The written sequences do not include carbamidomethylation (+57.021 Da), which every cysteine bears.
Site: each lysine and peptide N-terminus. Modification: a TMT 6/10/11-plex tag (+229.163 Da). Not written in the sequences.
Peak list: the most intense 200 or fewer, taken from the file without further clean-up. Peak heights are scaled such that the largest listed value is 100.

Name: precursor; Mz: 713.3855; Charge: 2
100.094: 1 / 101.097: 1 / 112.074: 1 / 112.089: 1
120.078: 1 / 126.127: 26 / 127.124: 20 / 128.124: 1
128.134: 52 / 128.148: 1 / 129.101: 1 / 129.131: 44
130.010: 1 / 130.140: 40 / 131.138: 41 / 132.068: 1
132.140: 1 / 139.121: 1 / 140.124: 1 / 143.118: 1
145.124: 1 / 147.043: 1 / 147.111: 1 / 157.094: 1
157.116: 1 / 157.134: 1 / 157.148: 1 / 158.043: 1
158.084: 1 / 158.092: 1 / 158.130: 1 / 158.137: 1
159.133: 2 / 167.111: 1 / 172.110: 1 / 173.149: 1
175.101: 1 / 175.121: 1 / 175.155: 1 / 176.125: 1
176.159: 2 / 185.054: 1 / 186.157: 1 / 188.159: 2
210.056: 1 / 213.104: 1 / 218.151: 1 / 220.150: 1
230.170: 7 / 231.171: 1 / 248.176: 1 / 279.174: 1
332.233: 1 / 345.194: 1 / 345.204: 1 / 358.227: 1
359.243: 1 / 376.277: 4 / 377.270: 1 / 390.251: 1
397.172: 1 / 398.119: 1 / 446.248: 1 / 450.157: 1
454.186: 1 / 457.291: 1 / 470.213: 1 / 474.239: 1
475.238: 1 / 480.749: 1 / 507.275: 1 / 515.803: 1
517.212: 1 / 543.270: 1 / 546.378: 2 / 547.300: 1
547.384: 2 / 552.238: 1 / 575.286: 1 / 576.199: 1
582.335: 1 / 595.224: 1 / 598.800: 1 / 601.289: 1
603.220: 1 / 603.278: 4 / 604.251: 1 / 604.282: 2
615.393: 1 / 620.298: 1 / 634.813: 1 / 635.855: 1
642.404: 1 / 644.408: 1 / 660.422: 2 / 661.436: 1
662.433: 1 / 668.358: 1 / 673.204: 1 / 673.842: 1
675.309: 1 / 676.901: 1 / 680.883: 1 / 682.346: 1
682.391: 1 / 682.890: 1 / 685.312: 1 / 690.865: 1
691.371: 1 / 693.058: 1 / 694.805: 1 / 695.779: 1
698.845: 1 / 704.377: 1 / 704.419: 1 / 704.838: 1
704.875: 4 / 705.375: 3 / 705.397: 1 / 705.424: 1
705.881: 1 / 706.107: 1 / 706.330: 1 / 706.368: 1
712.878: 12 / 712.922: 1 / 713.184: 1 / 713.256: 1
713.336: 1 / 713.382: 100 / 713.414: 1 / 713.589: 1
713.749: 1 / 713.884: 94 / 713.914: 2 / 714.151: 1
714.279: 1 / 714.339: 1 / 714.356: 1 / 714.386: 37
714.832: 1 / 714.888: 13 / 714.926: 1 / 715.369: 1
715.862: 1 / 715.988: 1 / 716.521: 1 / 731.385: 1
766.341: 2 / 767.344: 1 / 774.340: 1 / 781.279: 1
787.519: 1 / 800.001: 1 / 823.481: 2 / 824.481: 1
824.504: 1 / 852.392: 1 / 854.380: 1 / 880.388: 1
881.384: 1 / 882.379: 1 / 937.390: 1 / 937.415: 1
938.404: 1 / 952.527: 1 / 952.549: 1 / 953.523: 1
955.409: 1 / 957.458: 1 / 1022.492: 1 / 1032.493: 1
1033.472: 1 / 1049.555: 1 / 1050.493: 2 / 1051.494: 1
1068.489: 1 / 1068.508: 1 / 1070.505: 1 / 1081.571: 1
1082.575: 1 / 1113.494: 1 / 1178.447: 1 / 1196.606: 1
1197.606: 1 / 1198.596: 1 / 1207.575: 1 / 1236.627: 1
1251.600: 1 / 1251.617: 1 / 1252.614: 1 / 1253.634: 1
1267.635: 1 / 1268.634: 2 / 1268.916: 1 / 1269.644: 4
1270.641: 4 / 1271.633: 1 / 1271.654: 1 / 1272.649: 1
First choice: DEEYNGLK
Posterior probability: 99%
PTMs: only the fixed ones; Molecular formula: C57[13C]8H102N12[15N]2O21; Cleavages seen: 7 of 7; Source protein: Spindle assembly abnormal 6-like protein (HaLaN_18829, A0A699ZPD9); Neutral mass: 1424.756 Da; Stretches of unproven order: none
Annotated peaks: reporter = 126.127 | reporter = 127.124 | reporter = 128.124 | reporter = 128.134 | reporter = 129.131 | reporter = 130.140 | reporter = 131.138 | reporter 13C = 132.140 | cleaved tag = 230.170 | cleaved tag 13C = 231.171 | b_1 = 345.194 | y_1-NH3 = 359.243 | y_1 = 376.277 | a_2 = 446.248 | b_2 = 474.239 | b_2 13C = 475.238 | y_3 = 546.378 | a_3 = 575.286 | b_3 = 603.278 | b_3 13C = 604.282 | y_4 = 660.422 | p-H2O^2 = 704.377 | p-NH3^2 = 704.875 | p-NH3^2 13C = 705.375 | p-NH3^2 13C2 = 705.881 | p^2 = 713.382 | b_4 = 766.341 | b_4 13C = 767.344 | y_5 = 823.481 | y_5 13C = 824.481 | a_5 = 852.392 | b_5 = 880.388 | b_5 13C = 881.384 | b_6 = 937.415 | y_6 = 952.527 | y_6 13C = 953.523 | a_7 = 1022.492 | b_7-H2O = 1032.493 | b_7-NH3 = 1033.472 | b_7 = 1050.493 | b_7 13C = 1051.494 | y_7 = 1081.571 | y_7 13C = 1082.575

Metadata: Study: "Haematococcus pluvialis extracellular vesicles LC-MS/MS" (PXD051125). The study profiles the proteins of extracellular vesicles isolated from the culture medium of the microalga Haematococcus pluvialis at three growth stages (green vegetative motile, green nonmotile, red nonmotile cyst), grown under high light and sodium acetate stress. Two biological replicates per stage were TMT-labelled, pooled, and fractionated by HPLC before LC-MS/MS. The sample: organism: Haematococcus pluvialis; material: extracellular vesicles from culture medium; treatment: high light (350 µmol/m2/s) and sodium acetate (45 mM) stress; extract: exosome protein extraction kit, tryptic peptides; method: TMT labelling, HPLC fractionation, LC-MS/MS. Digestion enzyme: trypsin.